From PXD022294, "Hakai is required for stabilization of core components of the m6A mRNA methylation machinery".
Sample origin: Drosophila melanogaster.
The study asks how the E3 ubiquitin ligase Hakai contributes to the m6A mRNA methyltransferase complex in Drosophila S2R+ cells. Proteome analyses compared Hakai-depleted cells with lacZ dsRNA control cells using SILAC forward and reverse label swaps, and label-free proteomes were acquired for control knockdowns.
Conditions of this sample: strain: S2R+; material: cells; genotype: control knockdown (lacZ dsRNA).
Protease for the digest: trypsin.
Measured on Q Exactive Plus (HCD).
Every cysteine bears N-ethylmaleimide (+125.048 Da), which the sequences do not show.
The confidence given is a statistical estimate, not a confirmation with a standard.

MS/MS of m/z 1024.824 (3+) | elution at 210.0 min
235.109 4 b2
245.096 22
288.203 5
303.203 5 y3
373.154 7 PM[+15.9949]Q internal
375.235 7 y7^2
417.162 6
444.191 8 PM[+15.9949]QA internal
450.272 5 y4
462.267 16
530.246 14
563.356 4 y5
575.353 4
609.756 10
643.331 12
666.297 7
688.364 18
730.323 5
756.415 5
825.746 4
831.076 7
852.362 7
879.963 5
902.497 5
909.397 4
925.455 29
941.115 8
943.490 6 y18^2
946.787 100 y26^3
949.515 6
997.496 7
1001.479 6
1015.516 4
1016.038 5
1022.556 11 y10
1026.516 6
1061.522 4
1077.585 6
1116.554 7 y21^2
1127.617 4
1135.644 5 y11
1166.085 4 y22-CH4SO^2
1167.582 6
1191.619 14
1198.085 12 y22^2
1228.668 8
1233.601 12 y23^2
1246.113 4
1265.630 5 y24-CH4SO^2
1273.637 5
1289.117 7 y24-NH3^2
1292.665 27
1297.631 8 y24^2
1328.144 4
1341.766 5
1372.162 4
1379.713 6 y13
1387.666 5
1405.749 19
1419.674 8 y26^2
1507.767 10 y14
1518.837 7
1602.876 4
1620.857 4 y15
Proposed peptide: AYPM[+15.9949]QAYM[+15.9949]QAGAHIQEDISDASVIFGVK [99%]
Modifications: oxidation on M4 and oxidation on M8
Molecular formula: C135H206N34O44S2
Matched intensity: 41%
Cleavages seen: 15 of 27
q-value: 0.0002
Measured neutral mass: 3071.450 Da